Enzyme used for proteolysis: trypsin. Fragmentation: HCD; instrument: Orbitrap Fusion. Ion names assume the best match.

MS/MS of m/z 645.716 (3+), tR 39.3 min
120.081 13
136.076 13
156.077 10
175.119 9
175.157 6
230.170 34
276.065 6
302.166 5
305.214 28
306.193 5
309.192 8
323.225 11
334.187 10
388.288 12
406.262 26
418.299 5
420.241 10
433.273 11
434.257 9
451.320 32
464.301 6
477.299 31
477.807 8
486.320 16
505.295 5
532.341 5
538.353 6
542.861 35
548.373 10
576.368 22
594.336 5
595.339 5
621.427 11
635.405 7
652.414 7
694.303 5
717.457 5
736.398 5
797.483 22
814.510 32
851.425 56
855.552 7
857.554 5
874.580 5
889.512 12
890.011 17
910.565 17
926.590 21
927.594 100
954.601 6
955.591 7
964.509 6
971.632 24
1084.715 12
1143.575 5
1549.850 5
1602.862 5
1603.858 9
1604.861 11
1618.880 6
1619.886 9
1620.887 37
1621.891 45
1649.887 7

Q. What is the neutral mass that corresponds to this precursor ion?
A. 1934.126 Da, calculated as (m/z − 1.00728) × 3.

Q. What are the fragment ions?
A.
  305.214 intact tag
  406.262 b1
  451.320 y1
  464.301 internal-IPPR
  477.299 b2
  477.807 y6-NH3 2+
  486.320 y6 2+
  542.861 y7 2+
  548.373 a3
  576.368 b3
  621.427 y3
  736.398 b4
  851.425 b5
  857.554 y5-NH3
  874.580 y5
  954.601 y6-NH3
  964.509 b6
  971.632 y6
  1084.715 y7

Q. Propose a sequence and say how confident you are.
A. (tmtpro)-TAVC(cam)DIPPRGLK(tmtpro) 99%

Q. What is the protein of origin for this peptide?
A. Tubulin beta-4B chain (Tubb4b, Q6P9T8), residues 351 to 362 (not unique: other genes encoding it, 6).

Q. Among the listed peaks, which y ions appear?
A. y1, y3, y5, y6 and y7.

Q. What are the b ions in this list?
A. b1, b2, b3, b4, b5 and b6.

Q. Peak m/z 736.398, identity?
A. The identity of the m/z 736.398 peak is b4: the first 4 residues (TAVC), charge 1+.